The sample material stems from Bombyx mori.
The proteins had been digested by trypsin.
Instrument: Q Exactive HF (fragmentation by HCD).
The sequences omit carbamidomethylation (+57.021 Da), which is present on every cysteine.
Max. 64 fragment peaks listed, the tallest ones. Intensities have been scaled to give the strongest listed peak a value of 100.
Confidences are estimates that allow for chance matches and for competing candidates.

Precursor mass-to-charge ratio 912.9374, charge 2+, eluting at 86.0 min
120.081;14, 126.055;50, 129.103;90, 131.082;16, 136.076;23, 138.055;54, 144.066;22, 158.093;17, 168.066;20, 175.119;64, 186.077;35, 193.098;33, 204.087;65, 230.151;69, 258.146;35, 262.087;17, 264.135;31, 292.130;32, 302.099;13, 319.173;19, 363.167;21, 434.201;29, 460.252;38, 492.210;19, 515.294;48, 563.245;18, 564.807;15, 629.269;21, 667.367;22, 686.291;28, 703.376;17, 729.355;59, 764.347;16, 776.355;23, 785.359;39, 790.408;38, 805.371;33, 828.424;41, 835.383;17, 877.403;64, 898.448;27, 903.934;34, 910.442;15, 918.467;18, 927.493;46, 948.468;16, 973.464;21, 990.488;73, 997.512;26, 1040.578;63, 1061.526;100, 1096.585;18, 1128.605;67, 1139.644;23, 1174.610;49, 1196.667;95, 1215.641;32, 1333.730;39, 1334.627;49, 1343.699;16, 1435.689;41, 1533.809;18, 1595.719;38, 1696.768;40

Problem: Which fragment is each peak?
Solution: y1-NH3 = 158.093, y1 = 175.119, b2 = 230.151, y4 = 434.201, y5 = 563.245, b6 = 764.347, y7 = 776.355, b7 = 835.383, y8 = 877.403, parent-H2O^2+ = 903.934, b8 = 948.468, y9-NH3 = 973.464, y9 = 990.488, y10 = 1061.526, y11 = 1174.610, y13 = 1435.689, y14 = 1595.719, y15 = 1696.768

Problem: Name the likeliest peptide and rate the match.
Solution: KTCTCLALTNVESGDR (confident)

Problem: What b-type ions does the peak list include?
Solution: b2, b6, b7 and b8.

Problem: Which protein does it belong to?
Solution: 60S ribosomal protein L7a (RpL7A, Q5UAT3), residues 199 to 214.

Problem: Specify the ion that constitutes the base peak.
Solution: The identity of the m/z 1061.526 peak is y10: the last 10 residues (ALTNVESGDR), charge 1+.